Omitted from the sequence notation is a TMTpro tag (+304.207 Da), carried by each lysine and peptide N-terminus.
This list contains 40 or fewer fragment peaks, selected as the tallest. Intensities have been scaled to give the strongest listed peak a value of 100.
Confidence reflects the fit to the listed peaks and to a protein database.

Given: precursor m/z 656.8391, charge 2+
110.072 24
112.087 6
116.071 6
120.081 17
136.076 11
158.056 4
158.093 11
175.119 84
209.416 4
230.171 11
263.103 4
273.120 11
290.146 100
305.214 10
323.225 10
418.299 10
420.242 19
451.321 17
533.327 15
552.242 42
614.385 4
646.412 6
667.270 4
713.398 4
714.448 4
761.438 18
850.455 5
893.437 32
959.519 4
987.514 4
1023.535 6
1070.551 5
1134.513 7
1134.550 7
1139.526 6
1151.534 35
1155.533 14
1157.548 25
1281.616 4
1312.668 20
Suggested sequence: DLIDFDDR
Match probability: 99%
Runners-up: none in contention
Elemental formula: C51[13C]7H90N12[15N]2O20
Monoisotopic mass: 1311.6631 Da
Mass error: +0.4 ppm
Fragment ions:
| m/z | ion |
|---|---|
| 175.119 | y(1) |
| 290.146 | y(2) |
| 552.242 | y(4) |
| 667.270 | y(5) |
| 893.437 | y(7) |
| 420.242 | b(1) |
| 533.327 | b(2) |
| 646.412 | b(3) |
| 761.438 | b(4) |
| 1023.535 | b(6) |
| 158.093 | y(1)-NH3 |
| 273.120 | y(2)-NH3 |
| 1312.668 | prec |
| 263.103 | DF internal |
| 112.087 | Imm-R-NH3 |
| 120.081 | Imm-F |
| 305.214 | tag ion |

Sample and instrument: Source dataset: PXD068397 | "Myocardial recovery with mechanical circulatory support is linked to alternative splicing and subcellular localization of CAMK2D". The material is from Homo sapiens. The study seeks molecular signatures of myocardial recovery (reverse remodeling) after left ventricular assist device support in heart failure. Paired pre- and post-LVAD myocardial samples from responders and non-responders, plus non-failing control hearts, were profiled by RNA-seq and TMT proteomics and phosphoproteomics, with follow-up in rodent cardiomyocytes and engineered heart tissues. Peptides were produced with trypsin as the protease. Spectra from Q Exactive HF-X. The peak lists were processed by MaxQuant, which moves fragments of known charge to their 1+ m/z.